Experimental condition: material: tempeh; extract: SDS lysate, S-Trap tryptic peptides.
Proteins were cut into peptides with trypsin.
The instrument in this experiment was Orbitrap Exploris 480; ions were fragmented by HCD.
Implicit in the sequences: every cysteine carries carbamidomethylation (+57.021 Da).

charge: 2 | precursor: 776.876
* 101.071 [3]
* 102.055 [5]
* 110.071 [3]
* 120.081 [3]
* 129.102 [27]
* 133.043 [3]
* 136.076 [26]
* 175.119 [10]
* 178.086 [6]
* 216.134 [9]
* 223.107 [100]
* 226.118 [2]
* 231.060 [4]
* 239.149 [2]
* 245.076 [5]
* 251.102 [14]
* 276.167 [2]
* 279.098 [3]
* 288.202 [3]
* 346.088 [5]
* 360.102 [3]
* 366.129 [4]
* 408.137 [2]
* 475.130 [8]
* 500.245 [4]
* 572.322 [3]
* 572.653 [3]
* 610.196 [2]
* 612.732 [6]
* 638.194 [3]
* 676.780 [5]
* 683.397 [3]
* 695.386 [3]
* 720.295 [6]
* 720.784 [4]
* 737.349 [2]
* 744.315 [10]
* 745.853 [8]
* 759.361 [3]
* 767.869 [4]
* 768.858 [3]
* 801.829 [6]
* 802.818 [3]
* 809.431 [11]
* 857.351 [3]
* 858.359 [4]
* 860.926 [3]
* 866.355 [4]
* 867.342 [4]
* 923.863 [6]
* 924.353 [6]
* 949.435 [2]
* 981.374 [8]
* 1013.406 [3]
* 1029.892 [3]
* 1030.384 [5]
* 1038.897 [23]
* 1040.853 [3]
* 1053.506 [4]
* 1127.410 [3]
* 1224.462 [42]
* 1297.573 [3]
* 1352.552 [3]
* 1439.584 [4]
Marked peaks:
175.12: y1
288.20: y2
695.39: y5
809.43: y6
1053.51: y8
1297.57: y10
500.25: b4
744.32: b6
858.36: b7
239.15: b2-17
767.87: p-18(2+)
102.06: immonium E
120.08: immonium F
136.08: immonium Y
Rank 1: VREDEN[Deamidated]NPFYLR
How sure: 70%
Other candidates: something unlisted (30%)
Neutral mass: 1551.737 Da